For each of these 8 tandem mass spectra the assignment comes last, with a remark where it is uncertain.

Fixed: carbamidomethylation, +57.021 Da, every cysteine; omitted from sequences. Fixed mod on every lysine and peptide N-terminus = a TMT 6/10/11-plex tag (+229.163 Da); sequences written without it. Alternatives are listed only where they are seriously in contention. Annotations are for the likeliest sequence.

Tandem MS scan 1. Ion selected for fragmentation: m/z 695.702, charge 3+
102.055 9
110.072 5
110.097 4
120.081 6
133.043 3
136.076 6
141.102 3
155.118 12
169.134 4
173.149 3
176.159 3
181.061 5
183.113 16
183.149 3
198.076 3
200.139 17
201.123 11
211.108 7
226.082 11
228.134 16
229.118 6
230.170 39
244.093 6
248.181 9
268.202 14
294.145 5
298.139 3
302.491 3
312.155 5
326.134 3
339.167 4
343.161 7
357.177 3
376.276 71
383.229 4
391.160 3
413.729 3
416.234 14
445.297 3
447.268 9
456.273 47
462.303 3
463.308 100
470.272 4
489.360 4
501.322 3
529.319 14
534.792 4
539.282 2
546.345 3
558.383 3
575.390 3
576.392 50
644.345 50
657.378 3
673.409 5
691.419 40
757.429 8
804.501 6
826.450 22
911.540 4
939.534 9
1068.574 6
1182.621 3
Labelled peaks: 376.276 y_1 +K, 463.308 y_2 +S, 576.392 y_3 +L, 691.419 y_4 +D, 804.501 y_5 +L, 416.234 b_2 +GE, 529.319 b_3 +L, 644.345 b_4 +D, 757.429 b_5 +L, 445.297 y_2-H2O, 558.383 y_3-H2O, 673.409 y_4-H2O, 826.450 b_6-H3PO4, 939.534 b_7-H3PO4, 1068.574 b_8-H3PO4, 1182.621 b_9-H3PO4, 501.322 a_3, 183.113 internal LS-H2O, 200.139 internal NL-CO, 201.123 internal LS, 226.082 internal EN-H2O, 228.134 internal NL, 229.118 internal LD, 244.093 internal EN, 339.167 internal LEN-H2O, 343.161 internal NLD, 357.177 internal LEN, 102.055 immonium E, 230.170 tag ion
Sequences that fit:
* GELDLS(+79.97)LENLDLSK with an M+1 precursor, 0.99
Monoisotopic mass: 2083.0856 Da | Order not shown by the fragments: G1-E2, S6-N9

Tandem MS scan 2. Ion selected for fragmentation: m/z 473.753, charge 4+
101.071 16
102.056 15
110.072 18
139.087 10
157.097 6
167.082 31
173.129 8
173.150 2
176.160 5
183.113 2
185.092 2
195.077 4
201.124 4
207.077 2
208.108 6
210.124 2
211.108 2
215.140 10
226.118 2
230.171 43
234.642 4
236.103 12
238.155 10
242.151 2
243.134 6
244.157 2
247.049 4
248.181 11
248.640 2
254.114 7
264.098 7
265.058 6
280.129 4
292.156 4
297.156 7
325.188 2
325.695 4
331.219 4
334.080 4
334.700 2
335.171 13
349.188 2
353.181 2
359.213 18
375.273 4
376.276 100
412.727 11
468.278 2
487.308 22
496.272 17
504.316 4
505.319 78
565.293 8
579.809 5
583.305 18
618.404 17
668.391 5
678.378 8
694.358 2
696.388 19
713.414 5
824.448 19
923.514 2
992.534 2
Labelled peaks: 376.276 y_1 +K, 505.319 y_2 +E, 618.404 y_3 +L, 359.213 b_1 +E, 496.272 b_2 +H, 248.640 b_2 2+, 583.305 b_3 +S, 292.156 b_3 2+, 696.388 b_4 +L, 824.448 b_5 +Q, 412.727 b_5 2+, 923.514 b_6 +V, 487.308 y_2-H2O, 244.157 y_2-H2O 2+, 565.293 b_3-H2O, 678.378 b_4-H2O, 992.534 b_7-H3PO4, 331.219 a_1, 468.278 a_2, 668.391 a_4, 157.097 internal PS-CO, 167.082 internal PS-H2O, 173.129 internal SL-CO, 183.113 internal SL-H2O, 185.092 internal PS, 201.124 internal SL, 215.140 internal LE-CO, 242.151 internal LQ, 243.134 internal LE, 247.049 internal S(+79.97)P-H2O, 265.058 internal S(+79.97)P, 101.071 immonium Q, 102.056 immonium E, 110.072 immonium H, 230.171 tag ion
Sequences that fit:
* EHSLQVS(+79.97)PSLEK, 0.90
* EHSLQVSPS(+79.97)LEK, 0.10
Monoisotopic mass: 1890.9858 Da | Order not shown by the fragments: S7-S9

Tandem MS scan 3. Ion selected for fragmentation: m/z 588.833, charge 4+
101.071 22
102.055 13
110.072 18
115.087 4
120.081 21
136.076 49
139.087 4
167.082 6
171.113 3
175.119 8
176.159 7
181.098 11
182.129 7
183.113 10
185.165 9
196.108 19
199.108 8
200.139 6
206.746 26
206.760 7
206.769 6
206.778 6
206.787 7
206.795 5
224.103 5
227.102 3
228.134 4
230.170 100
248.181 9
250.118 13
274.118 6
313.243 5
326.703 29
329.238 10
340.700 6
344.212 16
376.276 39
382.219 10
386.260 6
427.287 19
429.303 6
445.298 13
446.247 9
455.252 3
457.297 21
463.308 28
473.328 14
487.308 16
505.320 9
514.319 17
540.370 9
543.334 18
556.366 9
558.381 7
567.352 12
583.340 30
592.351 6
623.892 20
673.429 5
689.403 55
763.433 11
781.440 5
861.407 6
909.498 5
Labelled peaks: 376.276 y_1 +K, 463.308 y_2 +S, 592.351 y_3 +E, 689.403 y_4 +P, 567.352 y_6 2+ +SK, 623.892 y_7 2+ +I, 673.429 y_8 2+ +V, 344.212 b_1 +N, 457.297 b_2 +L, 514.319 b_3 +G, 445.298 y_2-H2O, 583.340 b_4-H3PO4, 781.440 b_6-H3PO4, 861.407 b_6-H2O, 909.498 b_7-H3PO4, 429.303 a_2, 540.370 internal ISK-H2O, 558.381 internal ISK, 101.071 immonium Q, 102.055 immonium E, 230.170 tag ion
Sequences that fit:
* NLGS(+79.97)PTQVISKPESK, 0.98
Monoisotopic mass: 2351.3070 Da | Order not shown by the fragments: S4-Q7, S10-K11

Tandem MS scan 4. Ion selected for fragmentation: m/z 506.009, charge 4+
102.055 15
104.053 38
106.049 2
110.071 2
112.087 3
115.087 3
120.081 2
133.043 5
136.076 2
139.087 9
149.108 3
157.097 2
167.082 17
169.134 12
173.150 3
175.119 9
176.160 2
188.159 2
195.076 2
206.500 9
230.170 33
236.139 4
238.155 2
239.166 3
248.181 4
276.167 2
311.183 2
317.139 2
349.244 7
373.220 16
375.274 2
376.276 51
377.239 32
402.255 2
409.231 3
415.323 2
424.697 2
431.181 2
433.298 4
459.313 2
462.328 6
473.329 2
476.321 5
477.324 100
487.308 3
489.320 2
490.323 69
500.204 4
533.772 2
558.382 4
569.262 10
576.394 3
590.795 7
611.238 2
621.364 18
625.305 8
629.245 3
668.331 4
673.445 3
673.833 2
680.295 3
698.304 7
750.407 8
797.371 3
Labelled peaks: 376.276 y_1 +K, 477.324 y_2 +T, 239.166 y_2 2+, 576.394 y_3 +V, 673.445 y_4 +P, 377.239 b_1 +F, 490.323 b_2 +L, 621.364 b_3 +M, 750.407 b_4 +E, 533.772 b_6 2+ +CR, 590.795 b_7 2+ +N, 459.313 y_2-H2O, 558.382 y_3-H2O, 625.305 b_8-H3PO4 2+, 673.833 b_9-H3PO4 2+, 349.244 a_1, 462.328 a_2, 317.139 internal CR, 431.181 internal CRN, 102.055 immonium E, 104.053 immonium M, 112.087 immonium R-NH3, 120.081 immonium F, 133.043 immonium C(cam), 230.170 tag ion
Sequences that fit:
* FLMECRNS(+79.97)PVTK with an M+1 precursor, 0.99
Monoisotopic mass: 2019.0089 Da | Order not shown by the fragments: C5-R6

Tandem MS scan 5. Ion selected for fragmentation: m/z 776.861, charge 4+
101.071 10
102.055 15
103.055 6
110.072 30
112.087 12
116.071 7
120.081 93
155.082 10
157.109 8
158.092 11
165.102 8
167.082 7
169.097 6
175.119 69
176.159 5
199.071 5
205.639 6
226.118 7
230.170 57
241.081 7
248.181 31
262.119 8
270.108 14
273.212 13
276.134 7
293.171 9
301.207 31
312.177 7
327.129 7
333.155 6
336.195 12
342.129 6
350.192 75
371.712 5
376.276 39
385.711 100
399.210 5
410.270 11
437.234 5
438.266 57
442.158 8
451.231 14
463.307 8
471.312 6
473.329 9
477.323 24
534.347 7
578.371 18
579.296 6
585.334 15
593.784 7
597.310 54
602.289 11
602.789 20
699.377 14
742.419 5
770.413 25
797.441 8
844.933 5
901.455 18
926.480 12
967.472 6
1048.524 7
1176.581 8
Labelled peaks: no assignments
Sequences that fit: no peptide assigned

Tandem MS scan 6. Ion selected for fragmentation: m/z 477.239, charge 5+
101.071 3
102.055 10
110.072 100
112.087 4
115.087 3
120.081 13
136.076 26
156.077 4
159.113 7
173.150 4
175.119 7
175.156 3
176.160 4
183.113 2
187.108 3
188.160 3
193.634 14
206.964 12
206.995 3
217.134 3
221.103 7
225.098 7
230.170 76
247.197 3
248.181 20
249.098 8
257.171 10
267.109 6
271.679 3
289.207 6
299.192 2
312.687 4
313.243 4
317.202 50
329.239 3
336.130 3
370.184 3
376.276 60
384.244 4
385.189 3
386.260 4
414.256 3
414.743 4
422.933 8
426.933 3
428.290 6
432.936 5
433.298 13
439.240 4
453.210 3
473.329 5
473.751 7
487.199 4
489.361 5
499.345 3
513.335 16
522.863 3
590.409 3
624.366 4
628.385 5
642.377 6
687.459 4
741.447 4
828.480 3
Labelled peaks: 376.276 y_1 +K, 513.335 y_2 +H, 257.171 y_2 2+, 642.377 y_3 +E, 741.447 y_4 +V, 828.480 y_5 +S, 414.743 y_5 2+, 317.202 b_1 +S, 414.256 b_2 +P, 439.240 b_6 2+, 624.366 y_3-H2O, 312.687 y_3-H2O 2+, 473.751 b_7-H3PO4 2+, 289.207 a_1, 386.260 a_2, 159.113 internal SV-CO, 187.108 internal SV, 225.098 internal HS, 249.098 internal EH-H2O, 267.109 internal EH, 453.210 internal EHSV, 102.055 immonium E, 110.072 immonium H, 112.087 immonium R-NH3, 120.081 immonium F, 136.076 immonium Y, 230.170 tag ion
Sequences that fit:
* SPYGSRS(+79.97)PFEHSVEHK, 0.90
* SPYGS(+79.97)RSPFEHSVEHK, 0.05
Monoisotopic mass: 2381.1571 Da | Order not shown by the fragments: Y3-R6, S7-H11

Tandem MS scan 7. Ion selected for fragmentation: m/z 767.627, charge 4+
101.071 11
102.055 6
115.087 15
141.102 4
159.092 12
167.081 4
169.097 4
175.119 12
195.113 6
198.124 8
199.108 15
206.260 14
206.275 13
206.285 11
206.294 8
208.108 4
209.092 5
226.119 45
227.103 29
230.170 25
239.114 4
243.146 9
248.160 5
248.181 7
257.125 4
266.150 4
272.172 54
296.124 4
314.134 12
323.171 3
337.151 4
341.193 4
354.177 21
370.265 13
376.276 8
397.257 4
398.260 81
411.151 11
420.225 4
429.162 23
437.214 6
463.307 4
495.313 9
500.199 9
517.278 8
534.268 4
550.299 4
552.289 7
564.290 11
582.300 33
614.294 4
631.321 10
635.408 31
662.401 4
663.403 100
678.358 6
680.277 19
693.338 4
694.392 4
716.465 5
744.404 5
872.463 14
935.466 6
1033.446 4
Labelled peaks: no assignments
Sequences that fit: unidentified

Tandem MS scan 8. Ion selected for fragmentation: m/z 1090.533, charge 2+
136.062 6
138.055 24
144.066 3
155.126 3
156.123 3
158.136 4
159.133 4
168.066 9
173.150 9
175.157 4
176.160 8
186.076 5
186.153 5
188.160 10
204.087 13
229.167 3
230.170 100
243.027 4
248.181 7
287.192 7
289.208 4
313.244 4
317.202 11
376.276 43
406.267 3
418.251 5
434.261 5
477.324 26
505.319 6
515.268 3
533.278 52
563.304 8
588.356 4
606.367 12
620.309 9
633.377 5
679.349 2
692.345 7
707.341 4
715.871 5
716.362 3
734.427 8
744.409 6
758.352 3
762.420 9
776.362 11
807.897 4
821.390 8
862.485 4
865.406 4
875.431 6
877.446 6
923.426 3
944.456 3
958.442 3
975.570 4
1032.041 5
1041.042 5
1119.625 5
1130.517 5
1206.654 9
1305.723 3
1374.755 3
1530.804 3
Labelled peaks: 376.276 y_1 +K, 477.324 y_2 +T, 606.367 y_3 +E, 734.427 y_4 +Q, 862.485 y_5 +Q, 975.570 y_6 +L, 1119.625 y_8 +GS, 1206.654 y_9 +S, 1305.723 y_10 +V, 317.202 b_1 +S, 418.251 b_2 +T, 533.278 b_3 +D, 620.309 b_4 +S, 707.341 b_5 +S, 588.356 y_3-H2O, 1374.755 y_11-H3PO4, 923.426 y_15-NH3 2+, 515.268 b_3-H2O, 776.362 b_6-H3PO4, 875.431 b_7-H3PO4, 289.208 a_1, 679.349 a_5, 1041.042 prec-H3PO4 2+, 230.170 tag ion
Sequences that fit:
* STDSSS(+79.97)VSGSLQQETK with an M+1 precursor, 0.95
Monoisotopic mass: 2178.0459 Da | Order not shown by the fragments: G9-S10

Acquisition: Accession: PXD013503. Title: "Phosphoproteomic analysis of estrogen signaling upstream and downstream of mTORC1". The sample was obtained from Homo sapiens. Instrument of acquisition: Q Exactive.